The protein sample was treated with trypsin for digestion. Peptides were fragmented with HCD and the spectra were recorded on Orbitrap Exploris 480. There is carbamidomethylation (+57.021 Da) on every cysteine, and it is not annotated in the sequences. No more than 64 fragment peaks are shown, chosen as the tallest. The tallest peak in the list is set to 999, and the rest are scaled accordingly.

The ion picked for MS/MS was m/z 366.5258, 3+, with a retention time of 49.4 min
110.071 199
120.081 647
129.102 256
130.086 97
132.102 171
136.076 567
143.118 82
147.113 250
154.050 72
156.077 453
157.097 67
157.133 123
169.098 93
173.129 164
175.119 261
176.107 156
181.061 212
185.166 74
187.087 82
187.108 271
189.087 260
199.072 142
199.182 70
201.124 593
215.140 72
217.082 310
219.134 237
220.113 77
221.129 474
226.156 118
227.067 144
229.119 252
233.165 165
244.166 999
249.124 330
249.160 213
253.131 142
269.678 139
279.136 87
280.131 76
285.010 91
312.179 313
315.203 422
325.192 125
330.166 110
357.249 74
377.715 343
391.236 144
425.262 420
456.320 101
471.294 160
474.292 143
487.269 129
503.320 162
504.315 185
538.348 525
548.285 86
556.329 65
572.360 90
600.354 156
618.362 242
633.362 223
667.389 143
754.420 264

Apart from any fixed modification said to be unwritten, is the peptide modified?
No modification to report.

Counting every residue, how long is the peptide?
Number of residues: 9.

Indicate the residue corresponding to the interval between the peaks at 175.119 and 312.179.
A residue mass of 137.059, that of histidine (H), matches the observed gap of 137.060.

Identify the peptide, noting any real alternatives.
* EDVSELIHR [99%]

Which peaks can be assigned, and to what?
175.119 = y1; 312.179 = y2; 425.262 = y3; 538.348 = y4; 269.678 = y4++; 667.389 = y5; 754.420 = y6; 377.715 = y6++; 325.192 = y5-H2O++; 227.067 = b2-H2O; 217.082 = a2; 330.166 = int. SEL; 110.071 = imm. H